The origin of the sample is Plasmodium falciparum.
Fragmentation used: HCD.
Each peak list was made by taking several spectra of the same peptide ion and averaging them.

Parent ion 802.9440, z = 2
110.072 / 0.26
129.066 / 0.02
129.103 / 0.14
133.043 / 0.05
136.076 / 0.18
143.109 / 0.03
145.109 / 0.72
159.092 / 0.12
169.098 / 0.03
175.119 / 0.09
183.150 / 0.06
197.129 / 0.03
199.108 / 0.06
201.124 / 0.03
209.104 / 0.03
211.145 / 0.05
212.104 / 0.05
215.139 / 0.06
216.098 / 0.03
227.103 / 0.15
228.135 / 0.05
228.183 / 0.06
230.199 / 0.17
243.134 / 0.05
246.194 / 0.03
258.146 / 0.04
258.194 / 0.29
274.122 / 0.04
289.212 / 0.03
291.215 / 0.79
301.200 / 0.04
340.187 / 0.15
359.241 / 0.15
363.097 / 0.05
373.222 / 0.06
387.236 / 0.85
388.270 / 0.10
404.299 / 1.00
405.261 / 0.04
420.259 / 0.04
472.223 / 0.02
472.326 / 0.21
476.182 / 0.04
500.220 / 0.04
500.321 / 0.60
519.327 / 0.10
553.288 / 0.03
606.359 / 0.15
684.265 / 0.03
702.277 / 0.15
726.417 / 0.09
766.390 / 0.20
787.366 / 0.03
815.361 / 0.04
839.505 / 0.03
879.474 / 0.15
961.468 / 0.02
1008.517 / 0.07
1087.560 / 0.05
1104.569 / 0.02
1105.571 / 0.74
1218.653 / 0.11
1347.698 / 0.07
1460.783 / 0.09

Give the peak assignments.
133.04 → immonium C(cam)
145.11 → intact tag
183.15 → LP-CO internal
199.11 → PE-CO internal
211.15 → LP internal
215.14 → EL-CO internal
227.10 → PE internal
230.20 → a1
243.13 → EL internal
258.19 → b1
274.12 → LC(cam) internal
291.22 → y1
340.19 → ELP internal
359.24 → a2
363.10 → C(cam)SD internal
387.24 → b2
404.30 → y2
472.33 → a3
476.18 → LC(cam)SD internal
500.22 → PELC(cam) internal
500.32 → b3
519.33 → y3
553.29 → y8++
606.36 → y4
702.28 → PELC(cam)SD internal
726.42 → b5
766.39 → y5
839.51 → b6
879.47 → y6
1008.52 → y7
1087.56 → y8-H2O
1105.57 → y8
1218.65 → y9
1347.70 → y10

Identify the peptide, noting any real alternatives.
- (itraq4)-LELPELC(cam)SDLK(itraq4) (prob. 99%)

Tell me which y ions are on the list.
y1, y2, y3, y4, y5, y6, y7, y8, y9 and y10.

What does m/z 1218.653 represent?
The annotation at m/z 1218.653 is y9, which stands for the last 9 residues (LPELCSDLK), charge 1+.